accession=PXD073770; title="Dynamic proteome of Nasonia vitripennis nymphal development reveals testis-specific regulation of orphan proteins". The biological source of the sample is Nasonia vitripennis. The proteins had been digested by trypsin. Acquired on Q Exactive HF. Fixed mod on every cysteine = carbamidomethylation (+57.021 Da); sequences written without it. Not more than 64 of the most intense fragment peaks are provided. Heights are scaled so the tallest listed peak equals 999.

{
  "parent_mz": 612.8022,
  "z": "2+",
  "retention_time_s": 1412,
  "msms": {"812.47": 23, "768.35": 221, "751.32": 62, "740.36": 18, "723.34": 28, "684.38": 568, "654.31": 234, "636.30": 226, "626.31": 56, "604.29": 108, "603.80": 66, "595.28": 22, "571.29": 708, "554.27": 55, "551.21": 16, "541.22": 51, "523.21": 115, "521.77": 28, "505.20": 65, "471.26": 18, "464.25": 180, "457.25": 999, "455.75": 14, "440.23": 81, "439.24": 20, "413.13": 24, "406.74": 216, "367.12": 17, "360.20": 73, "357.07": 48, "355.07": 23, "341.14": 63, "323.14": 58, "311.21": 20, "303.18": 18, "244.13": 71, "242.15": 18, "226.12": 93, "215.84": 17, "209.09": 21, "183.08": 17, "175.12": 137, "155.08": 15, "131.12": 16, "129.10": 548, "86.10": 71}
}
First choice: [Gln->pyro-Glu]-QADDKLNPGQR
Estimated probability: 99%
Monoisotopic mass: 1223.5895 Da
Error: +0.3 ppm
Intensity explained: 80%
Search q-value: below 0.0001
Observed mass: 1223.590 Da
Peak identities: 175.12 = y(1), 303.18 = y(2), 360.20 = y(3), 457.25 = y(4), 571.29 = y(5), 684.38 = y(6), 812.47 = y(7), 406.74 = y(7)++, 464.25 = y(8)++, 521.77 = y(9)++, 183.08 = b(2), 413.13 = b(4), 541.22 = b(5), 654.31 = b(6), 768.35 = b(7), 440.23 = y(4)-NH3, 554.27 = y(5)-NH3, 455.75 = y(8)-NH3++, 523.21 = b(5)-H2O, 636.30 = b(6)-H2O, 751.32 = b(7)-NH3, 155.08 = a(2), 626.31 = a(6), 740.36 = a(7), 603.80 = prec-H2O++, 604.29 = prec-NH3++, 244.13 = internal-DK, 471.26 = internal-DKLN, 86.10 = immonium L/I